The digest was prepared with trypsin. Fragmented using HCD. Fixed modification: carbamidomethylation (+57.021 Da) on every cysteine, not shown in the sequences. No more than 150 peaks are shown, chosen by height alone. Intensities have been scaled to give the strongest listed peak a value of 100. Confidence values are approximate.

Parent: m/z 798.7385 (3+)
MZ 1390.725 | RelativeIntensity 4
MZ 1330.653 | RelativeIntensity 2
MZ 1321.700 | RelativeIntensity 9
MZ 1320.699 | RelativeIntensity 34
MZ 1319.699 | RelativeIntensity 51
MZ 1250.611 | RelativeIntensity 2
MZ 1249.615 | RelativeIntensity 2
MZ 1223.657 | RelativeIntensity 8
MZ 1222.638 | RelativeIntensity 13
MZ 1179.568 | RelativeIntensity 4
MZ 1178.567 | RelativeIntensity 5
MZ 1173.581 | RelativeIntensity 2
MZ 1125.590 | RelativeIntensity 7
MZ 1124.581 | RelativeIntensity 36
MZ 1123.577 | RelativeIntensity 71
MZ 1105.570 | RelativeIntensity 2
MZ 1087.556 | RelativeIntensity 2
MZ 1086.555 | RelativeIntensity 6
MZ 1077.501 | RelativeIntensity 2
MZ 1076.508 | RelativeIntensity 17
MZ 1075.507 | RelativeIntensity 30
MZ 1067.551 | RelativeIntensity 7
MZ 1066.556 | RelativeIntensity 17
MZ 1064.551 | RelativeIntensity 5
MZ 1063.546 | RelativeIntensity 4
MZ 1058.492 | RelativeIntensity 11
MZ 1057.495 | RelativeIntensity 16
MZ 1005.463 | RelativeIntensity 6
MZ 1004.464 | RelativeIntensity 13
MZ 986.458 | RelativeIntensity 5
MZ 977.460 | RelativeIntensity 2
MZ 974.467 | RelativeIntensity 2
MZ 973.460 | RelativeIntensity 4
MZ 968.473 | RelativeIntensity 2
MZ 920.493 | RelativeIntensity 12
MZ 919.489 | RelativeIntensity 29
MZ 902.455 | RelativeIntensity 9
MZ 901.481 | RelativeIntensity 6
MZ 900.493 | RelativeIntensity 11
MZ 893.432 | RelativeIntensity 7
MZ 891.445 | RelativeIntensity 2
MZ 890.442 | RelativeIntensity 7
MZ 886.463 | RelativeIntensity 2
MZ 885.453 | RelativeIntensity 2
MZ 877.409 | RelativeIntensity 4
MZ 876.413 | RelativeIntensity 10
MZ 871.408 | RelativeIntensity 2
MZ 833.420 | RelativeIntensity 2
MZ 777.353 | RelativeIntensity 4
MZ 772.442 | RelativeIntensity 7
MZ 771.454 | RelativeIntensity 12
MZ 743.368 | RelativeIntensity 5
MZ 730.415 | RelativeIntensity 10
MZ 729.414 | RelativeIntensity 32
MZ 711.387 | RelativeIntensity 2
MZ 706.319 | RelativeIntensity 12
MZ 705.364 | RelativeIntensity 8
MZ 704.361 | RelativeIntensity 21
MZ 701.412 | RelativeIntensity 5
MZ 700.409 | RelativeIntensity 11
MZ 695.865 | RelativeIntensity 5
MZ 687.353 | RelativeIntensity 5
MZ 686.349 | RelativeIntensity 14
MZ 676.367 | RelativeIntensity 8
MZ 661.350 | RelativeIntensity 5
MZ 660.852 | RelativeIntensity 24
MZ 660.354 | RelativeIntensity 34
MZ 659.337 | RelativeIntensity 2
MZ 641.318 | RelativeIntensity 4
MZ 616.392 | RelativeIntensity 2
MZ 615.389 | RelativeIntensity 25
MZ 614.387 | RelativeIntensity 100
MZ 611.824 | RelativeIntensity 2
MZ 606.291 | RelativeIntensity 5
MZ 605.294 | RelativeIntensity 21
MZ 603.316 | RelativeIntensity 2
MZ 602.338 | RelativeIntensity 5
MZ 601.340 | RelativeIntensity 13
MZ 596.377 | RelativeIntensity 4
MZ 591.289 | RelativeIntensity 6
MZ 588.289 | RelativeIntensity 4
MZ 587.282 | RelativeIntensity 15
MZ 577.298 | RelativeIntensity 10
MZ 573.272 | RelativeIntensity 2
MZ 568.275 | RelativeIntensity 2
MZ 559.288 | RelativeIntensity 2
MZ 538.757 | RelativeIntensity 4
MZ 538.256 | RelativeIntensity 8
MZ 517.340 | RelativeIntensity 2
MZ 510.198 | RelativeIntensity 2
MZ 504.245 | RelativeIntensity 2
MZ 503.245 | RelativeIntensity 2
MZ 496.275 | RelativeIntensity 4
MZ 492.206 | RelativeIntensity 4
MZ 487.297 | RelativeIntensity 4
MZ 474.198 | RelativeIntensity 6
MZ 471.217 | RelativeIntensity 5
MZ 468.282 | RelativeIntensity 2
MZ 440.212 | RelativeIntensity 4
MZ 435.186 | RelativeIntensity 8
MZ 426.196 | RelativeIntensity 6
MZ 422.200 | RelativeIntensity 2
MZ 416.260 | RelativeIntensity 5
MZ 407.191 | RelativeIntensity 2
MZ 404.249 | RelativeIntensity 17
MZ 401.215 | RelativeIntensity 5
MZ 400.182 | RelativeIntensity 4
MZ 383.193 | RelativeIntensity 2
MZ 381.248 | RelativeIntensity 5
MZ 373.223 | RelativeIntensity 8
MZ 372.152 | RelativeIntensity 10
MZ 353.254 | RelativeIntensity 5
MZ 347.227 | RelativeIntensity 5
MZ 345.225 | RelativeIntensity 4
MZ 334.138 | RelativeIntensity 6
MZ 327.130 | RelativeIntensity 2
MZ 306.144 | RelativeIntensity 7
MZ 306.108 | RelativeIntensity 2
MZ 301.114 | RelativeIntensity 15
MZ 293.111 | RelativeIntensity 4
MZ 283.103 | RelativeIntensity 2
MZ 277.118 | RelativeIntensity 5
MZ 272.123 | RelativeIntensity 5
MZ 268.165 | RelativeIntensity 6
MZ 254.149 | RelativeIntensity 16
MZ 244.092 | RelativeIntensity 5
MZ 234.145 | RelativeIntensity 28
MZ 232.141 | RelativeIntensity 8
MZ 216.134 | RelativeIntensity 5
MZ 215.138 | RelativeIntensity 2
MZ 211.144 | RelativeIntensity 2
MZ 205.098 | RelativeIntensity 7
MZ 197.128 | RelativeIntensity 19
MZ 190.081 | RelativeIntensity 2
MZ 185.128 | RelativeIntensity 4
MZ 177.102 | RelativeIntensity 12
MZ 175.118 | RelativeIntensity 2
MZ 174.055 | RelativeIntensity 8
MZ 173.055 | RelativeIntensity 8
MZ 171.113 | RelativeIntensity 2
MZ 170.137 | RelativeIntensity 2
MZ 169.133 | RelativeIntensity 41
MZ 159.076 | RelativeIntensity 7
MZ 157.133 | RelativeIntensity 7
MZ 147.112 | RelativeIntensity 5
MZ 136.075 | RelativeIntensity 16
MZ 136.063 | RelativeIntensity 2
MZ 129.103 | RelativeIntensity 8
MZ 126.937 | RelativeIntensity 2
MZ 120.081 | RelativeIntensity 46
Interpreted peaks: 147.112: y1 | 234.145: y2 | 347.227: y3 | 404.249: y4 | 517.340: y5 | 614.387: y6 | 729.414: y7 | 919.489: y8 | 1066.556: y9 | 1123.577: y10 | 1222.638: y11 | 611.824: y11++ | 1319.699: y12 | 660.354: y12++ | 1390.725: y13 | 695.865: y13++ | 159.076: b2 | 306.144: b3 | 435.186: b4 | 492.206: b5 | 605.294: b6 | 704.361: b7 | 876.413: b9 | 1004.464: b10 | 1075.507: b11 | 129.103: y1-H2O | 216.134: y2-H2O | 596.377: y6-H2O | 901.481: y8-H2O | 902.455: y8-NH3 | 1105.570: y10-H2O | 603.316: y11-NH3++ | 886.463: y17-H2O++ | 474.198: b5-H2O | 587.282: b6-H2O | 686.349: b7-H2O | 743.368: b8-H2O | 986.458: b10-H2O | 1057.495: b11-H2O | 407.191: a4 | 577.298: a6 | 676.367: a7 | 169.133: internal PV-CO | 171.113: internal GL | 173.055: internal GD | 177.102: internal GF-CO | 197.128: internal PV | 205.098: internal GF | 211.144: internal PL | 244.092: internal DQ | 254.149: internal PVG | 268.165: internal APV | 272.123: internal VGD | 277.118: internal FE | 301.114: internal GDQ | 306.108: internal W(+3.99)D | 334.138: internal GFE | 372.152: internal GDQA | 381.248: internal PLGL | 383.193: internal DPLG | 400.182: internal VGDQ | 401.215: internal PVGF | 468.282: internal PLGLS | 510.198: internal GFW(+3.99)D | 591.289: internal PVGFW(+3.99) | 706.319: internal PVGFW(+3.99)D | 120.081: immonium F | 170.137: internal PV-CO iso1 | 588.289: b6-H2O iso1 | 615.389: y6 iso1 | 616.392: y6 iso2 | 660.852: y12++ iso1 | 661.350: y12++ iso2 | 687.353: b7-H2O iso1 | 705.364: b7 iso1 | 730.415: y7 iso1 | 920.493: y8 iso1 | 1005.463: b10 iso1 | 1058.492: b11-H2O iso1 | 1067.551: y9 iso1 | 1076.508: b11 iso1 | 1124.581: y10 iso1 | 1125.590: y10 iso2 | 1320.699: y12 iso1 | 1321.700: y12 iso2
Best candidate: TGFEGLVGDQAPVGFW(+3.99)DPLGLSK
Estimated confidence: 0.90
Mods: oxidation to kynurenine on W16 | Chemical formula: C110H164N26O34 | Theoretical neutral mass: 2393.1903 Da | Mass error: +1.4 ppm | Intensity explained: 79% | Bonds covered: 20 of 22 | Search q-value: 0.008